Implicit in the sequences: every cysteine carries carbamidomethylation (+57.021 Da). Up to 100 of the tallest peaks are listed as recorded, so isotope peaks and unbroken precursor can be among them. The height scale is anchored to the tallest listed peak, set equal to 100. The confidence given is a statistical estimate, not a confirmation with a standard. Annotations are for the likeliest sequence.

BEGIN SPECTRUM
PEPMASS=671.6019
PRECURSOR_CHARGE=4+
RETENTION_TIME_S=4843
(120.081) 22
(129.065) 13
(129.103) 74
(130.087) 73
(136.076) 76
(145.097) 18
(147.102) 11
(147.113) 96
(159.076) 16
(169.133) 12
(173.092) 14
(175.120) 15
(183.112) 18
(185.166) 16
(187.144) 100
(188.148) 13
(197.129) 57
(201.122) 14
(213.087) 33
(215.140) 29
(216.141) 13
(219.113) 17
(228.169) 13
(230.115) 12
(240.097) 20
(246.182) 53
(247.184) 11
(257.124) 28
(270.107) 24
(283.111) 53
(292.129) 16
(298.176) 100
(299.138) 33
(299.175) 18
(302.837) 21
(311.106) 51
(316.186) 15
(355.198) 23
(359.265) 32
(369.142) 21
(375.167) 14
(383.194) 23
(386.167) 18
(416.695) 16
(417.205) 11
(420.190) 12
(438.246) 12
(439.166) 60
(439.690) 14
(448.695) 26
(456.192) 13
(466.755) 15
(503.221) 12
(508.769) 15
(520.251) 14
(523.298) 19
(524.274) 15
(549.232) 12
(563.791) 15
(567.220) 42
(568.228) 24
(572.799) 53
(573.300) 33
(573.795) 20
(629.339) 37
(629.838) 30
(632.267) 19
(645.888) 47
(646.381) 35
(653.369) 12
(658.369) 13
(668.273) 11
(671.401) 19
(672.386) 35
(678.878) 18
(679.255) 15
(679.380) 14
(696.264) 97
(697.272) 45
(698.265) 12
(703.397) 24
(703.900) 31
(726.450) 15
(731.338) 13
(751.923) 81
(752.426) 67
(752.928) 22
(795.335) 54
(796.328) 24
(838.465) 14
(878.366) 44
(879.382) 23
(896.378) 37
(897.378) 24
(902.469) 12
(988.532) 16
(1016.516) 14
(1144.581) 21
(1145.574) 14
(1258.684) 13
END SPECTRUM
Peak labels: 147.113 -> y1 +K; 246.182 -> y2 +V; 359.265 -> y3 +L; 726.450 -> y7; 645.888 -> y12^2; 703.397 -> y13^2 +N(+0.98); 751.923 -> y14^2 +P; 311.106 -> b2 +M(+15.99)Y; 439.166 -> b3 +Q; 567.220 -> b4 +Q; 696.264 -> b5 +E; 795.335 -> b6 +V; 896.378 -> b7 +T; 129.103 -> y1-18; 130.087 -> y1-17; 228.169 -> y2-18; 375.167 -> b3-64; 503.221 -> b4-64; 632.267 -> b5-64; 731.338 -> b6-64; 878.366 -> b7-18; 283.111 -> a2; 668.273 -> a5; 270.107 -> internal PN(+0.98)G; 298.176 -> internal TIT-18; 316.186 -> internal TIT; 383.194 -> internal PN(+0.98)GL; 386.167 -> internal QQE; 420.190 -> internal YQQ; 520.251 -> internal PN(+0.98)GLH; 549.232 -> internal YQQE; 136.076 -> imm Y; 247.184 -> y2+i; 568.228 -> b4+i; 697.272 -> b5+i; 703.900 -> y13^2+i; 752.426 -> y14^2+i; 752.928 -> y14^2+2i; 897.378 -> b7+i
ID: M(+15.99)YQQEVTITAPN(+0.98)GLHTRPAAQLVK
Certainty: fairly confident
PTMs: oxidation on M1 and deamidation on N12
Chemical formula: C117H191N33O37S
Error: -0.5 ppm
Intensity explained: 54%
Species: Proteus mirabilis
Precursor neutral mass: 2682.378 Da

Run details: Species in the dataset: Candida albicans and Proteus mirabilis HI4320. The protein sample was treated with trypsin for digestion. For these measurements the instrument was Q Exactive HF.